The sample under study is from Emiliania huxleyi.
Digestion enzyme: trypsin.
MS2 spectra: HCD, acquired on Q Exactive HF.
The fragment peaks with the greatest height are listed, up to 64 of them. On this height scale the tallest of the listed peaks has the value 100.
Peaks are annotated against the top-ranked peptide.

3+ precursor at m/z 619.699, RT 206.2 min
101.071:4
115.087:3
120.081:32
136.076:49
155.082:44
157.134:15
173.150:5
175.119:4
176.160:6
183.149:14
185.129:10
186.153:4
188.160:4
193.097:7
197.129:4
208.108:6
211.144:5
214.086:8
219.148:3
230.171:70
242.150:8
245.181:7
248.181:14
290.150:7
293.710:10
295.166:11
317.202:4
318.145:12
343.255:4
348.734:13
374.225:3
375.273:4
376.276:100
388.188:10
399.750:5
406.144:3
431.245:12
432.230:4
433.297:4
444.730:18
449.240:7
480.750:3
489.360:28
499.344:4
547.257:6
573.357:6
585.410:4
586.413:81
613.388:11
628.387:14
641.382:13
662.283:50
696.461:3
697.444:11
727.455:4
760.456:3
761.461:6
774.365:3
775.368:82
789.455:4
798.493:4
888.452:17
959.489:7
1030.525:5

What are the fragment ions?
y1 376.276
y2 489.360
y2 2+ 245.181
y3 586.413
y3 2+ 293.710
b1 317.202
b2 432.230
b3 547.257
b4 662.283
b5 775.368
b6 888.452
b7 959.489
b8 1030.525
y4-H2O 696.461
y4-NH3 697.444
int(LA-CO) 157.134
int(PI-CO) 183.149
int(LA) 185.129
int(PI) 211.144
int(LQ) 242.150
imm Q 101.071
cleaved tag 230.171

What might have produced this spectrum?
[+229.1629]-SDDDLLAALQPIK[+229.1629], probability 99%

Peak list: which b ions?
b1, b2, b3, b4, b5, b6, b7 and b8.